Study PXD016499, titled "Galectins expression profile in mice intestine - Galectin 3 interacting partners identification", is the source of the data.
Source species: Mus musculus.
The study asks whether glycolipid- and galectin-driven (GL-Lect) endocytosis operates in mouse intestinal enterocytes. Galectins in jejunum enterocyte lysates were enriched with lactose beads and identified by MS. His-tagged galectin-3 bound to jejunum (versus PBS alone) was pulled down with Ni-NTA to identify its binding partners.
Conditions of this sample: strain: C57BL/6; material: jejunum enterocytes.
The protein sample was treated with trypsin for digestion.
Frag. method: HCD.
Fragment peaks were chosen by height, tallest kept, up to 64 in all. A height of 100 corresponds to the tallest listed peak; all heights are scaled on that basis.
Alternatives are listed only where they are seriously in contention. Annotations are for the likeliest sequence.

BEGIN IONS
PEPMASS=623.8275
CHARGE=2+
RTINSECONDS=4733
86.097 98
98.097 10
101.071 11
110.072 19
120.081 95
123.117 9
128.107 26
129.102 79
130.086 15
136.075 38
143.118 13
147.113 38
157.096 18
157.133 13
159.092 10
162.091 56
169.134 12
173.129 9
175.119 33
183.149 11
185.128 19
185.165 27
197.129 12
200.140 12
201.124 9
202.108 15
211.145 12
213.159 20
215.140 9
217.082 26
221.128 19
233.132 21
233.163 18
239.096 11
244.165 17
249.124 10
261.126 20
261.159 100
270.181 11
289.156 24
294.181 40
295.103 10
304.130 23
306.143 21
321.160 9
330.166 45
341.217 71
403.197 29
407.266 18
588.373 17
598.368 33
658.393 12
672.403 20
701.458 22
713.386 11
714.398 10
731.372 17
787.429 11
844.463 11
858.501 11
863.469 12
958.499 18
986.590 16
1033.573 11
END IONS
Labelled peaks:
86.097 imm L/I
98.097 a1
120.081 imm F
129.102 y1-18
130.086 y1-17
136.075 imm Y
147.113 y1
244.165 y2
261.159 a2
289.156 b2
341.217 y3
403.197 b3
731.372 y6
844.463 y7
958.499 y8
Sequence: (+26)-VYNIEFNPPK
P(correct): 0.85
Lower-ranked matches: anything else, 0.15
Monoisotopic mass: 1245.6394 Da; Precursor mass error: +0.9 ppm; Explained intensity: 43%; Backbone bonds with an ion: 6 of 9; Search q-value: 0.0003; Organism: Mus musculus; Precursor neutral mass: 1245.640 Da; Residues whose order the peaks leave open: V1-Y2, E5-N7